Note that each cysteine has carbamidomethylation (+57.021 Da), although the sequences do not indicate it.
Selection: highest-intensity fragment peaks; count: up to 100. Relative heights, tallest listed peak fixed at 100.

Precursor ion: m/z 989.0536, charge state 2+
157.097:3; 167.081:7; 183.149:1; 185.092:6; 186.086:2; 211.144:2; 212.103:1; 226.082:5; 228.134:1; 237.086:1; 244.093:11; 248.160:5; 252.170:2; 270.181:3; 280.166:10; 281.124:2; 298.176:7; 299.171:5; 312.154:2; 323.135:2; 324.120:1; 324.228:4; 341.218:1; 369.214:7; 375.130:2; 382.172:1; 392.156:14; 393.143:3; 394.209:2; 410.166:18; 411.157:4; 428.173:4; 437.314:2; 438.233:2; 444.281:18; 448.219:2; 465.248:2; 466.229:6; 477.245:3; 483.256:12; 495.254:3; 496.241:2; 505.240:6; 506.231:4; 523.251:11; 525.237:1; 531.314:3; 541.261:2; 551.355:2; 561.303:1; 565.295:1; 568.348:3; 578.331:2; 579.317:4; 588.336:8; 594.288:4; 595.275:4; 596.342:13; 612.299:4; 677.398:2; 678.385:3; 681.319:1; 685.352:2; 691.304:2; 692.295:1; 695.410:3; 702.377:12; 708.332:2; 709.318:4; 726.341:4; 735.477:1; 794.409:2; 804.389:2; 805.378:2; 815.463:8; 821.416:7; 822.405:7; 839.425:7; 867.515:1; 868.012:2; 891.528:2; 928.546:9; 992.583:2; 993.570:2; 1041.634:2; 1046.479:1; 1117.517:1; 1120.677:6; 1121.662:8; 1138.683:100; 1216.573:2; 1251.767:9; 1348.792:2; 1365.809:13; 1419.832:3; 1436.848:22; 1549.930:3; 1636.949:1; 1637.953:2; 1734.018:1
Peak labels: 248.160 y2+ +TK, 444.281 y4+ +PV, 531.314 y5+ +S, 588.336 y6+ +G, 702.377 y7+ +N, 815.463 y8+ +L, 928.546 y9+ +L, 1041.634 y10+ +I, 1138.683 y11+ +P, 1251.767 y12+ +I, 1365.809 y13+ +N, 1436.848 y14+ +A, 1549.930 y15+ +I, 1636.949 y16+ +S, 1734.018 y17+ +P, 867.515 y17++, 244.093 b2+ +EN, 428.173 b4+ +PS, 541.261 b5+ +I, 612.299 b6+ +A, 726.341 b7+ +N, 839.425 b8+ +I, 685.352 y7-NH3+, 1120.677 y11-H2O+, 1121.662 y11-NH3+, 1348.792 y13-NH3+, 1419.832 y14-NH3+, 226.082 b2-H2O+, 323.135 b3-H2O+, 324.120 b3-NH3+, 410.166 b4-H2O+, 523.251 b5-H2O+, 594.288 b6-H2O+, 595.275 b6-NH3+, 708.332 b7-H2O+, 709.318 b7-NH3+, 821.416 b8-H2O+, 822.405 b8-NH3+, 157.097 int PS-CO, 167.081 int PS-H2O, 183.149 int IP-CO, 185.092 int PS, 186.086 int AN, 211.144 int IP, 212.103 int NP, 228.134 int NI, 280.166 int PSI-H2O, 298.176 int PSI, 299.171 int IAN, 324.228 int IPI, 341.218 int LLN, 369.214 int PSIA, 437.314 int IPIL, 483.256 int PSIAN, 551.355 int PILLN, 596.342 int PSIANI, 868.012 y17++ 13C, 1637.953 y16+ 13C
Best candidate: ENPSIANIPILLNGSPVTK, 99%
Calculated mass: 1976.0942 Da
Precursor error: -0.8 ppm
Share of listed intensity explained: 80%
Backbone bonds with an ion: 15 of 18
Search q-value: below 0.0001
Source protein: Wound-induced proteinase inhibitor 1 (LOC101247557, A0A3Q7I868)
Precursor neutral mass: 1976.093 Da

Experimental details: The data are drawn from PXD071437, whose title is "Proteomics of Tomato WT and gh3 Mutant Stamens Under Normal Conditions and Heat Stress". The sample analysed here came from Solanum lycopersicum. The sample: strain: Micro-Tom; material: stamens from 10 mm floral buds. Protease: trypsin. The instrument in this experiment was Q Exactive.